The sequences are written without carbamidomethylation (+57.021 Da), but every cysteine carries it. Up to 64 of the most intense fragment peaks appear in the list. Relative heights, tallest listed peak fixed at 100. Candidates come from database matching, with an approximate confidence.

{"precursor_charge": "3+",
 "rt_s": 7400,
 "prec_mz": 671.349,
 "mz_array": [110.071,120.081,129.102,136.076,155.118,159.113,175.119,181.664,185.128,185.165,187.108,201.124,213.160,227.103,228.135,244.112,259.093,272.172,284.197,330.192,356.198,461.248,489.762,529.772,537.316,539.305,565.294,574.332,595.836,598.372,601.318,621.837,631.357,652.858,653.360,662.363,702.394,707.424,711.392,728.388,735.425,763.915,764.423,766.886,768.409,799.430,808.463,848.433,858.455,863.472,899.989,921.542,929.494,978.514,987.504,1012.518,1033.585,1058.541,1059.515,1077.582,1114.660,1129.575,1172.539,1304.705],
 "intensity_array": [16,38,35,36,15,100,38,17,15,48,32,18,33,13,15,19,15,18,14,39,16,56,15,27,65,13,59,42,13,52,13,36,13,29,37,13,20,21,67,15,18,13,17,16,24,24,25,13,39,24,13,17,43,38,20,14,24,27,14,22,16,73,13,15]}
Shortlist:
#1 SVEEYVNLVDQHPNVLR isolated at M+1 (highly likely)
PTMs: none | Chemical formula: C88H139N25O29 | Bonds covered: 10 of 16 | Observed mass: 2011.025 Da (M+1 peak)
Explained peaks: 110.071 -> Imm-H, 136.076 -> Imm-Y, 159.113 -> a2, 175.119 -> y1, 187.108 -> b2, 489.762 -> y8^2, 595.836 -> y10^2, 598.372 -> y5, 652.858 -> y11^2, 653.360 -> y11^2 iso1, 702.394 -> y12^2, 735.425 -> y6, 848.433 -> y14^2, 978.514 -> y8, 1077.582 -> y9, 1304.705 -> y11

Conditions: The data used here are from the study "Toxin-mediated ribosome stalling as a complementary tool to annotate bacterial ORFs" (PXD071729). organism=Mycobacterium tuberculosis H37Rv. Digest: trypsin. Data were collected on Orbitrap Eclipse.